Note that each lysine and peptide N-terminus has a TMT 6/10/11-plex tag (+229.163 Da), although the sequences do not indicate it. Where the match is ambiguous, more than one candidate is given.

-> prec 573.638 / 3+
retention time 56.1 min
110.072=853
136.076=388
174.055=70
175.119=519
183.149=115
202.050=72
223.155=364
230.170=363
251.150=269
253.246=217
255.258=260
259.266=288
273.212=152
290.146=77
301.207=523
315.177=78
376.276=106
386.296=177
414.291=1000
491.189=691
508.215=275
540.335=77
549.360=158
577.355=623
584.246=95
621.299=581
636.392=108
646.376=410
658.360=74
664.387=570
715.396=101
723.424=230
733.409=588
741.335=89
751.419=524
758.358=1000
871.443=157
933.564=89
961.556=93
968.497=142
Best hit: ALYSSPIHIW[Dioxidation]DR (fairly confident, 90%)
Elemental formula: C76[13C]4H120N19[15N]O22 | Calculated mass: 1717.8991 Da | Bonds covered: 11 of 11 | Residues whose order the peaks leave open: none
Annotated peaks: 175.119 y(1); 290.146 y(2); 508.215 y(3); 621.299 y(4); 758.358 y(5); 871.443 y(6); 968.497 y(7); 301.207 b(1); 414.291 b(2); 577.355 b(3); 664.387 b(4); 751.419 b(5); 961.556 b(7); 491.189 y(3)-NH3; 741.335 y(5)-NH3; 646.376 b(4)-H2O; 733.409 b(5)-H2O; 273.212 a(1); 386.296 a(2); 549.360 a(3); 636.392 a(4); 723.424 a(5); 933.564 a(7); 223.155 int IH-CO; 251.150 int IH; 584.246 int HIW[Dioxidation]D; 110.072 H immonium; 136.076 Y immonium; 230.170 whole tag

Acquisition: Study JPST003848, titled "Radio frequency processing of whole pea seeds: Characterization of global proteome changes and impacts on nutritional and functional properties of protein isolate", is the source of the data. The sample derives from Lathyrus oleraceus subsp. oleraceus. The sample: material: seed protein isolate. Peptides were produced with trypsin as the protease. Note that the instrument was Q Exactive.